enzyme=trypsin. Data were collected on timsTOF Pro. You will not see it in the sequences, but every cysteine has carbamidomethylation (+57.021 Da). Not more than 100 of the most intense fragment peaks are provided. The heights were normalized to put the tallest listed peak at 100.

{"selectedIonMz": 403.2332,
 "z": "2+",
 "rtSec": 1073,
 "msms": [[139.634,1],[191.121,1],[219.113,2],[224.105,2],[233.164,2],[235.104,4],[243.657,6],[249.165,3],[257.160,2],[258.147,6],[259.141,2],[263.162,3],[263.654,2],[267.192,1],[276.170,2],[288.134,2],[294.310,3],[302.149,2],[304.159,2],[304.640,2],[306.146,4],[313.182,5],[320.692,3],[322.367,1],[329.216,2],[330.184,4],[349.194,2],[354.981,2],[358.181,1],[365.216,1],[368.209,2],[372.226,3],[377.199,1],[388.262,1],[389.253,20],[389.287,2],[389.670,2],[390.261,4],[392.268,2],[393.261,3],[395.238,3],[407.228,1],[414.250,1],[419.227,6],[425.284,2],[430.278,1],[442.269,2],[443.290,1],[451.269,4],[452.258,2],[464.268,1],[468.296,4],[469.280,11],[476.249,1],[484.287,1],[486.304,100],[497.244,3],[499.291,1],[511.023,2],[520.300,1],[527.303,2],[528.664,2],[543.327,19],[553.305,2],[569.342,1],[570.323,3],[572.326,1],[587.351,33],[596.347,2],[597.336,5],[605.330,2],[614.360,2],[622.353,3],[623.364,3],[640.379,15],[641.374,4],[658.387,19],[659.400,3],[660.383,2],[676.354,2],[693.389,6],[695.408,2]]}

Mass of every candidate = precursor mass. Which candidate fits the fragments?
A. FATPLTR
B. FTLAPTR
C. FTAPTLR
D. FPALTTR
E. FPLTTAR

Best fit: A
Matching the b and y ions to the spectrum gives 7 for A, 2 for B, 4 for C, 2 for D and 1 for E.

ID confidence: 0.99
Peak annotations: 191.12 a2, 219.11 b2, 243.66 y4^2, 259.14 y2-NH3, 276.17 y2, 302.15 b3-H2O, 320.69 y6-H2O^2, 372.23 y3-NH3, 389.25 y3, 468.30 y4-H2O, 469.28 y4-NH3, 486.30 y4, 569.34 y5-H2O, 570.32 y5-NH3, 587.35 y5, 640.38 y6-H2O, 641.37 y6-NH3, 658.39 y6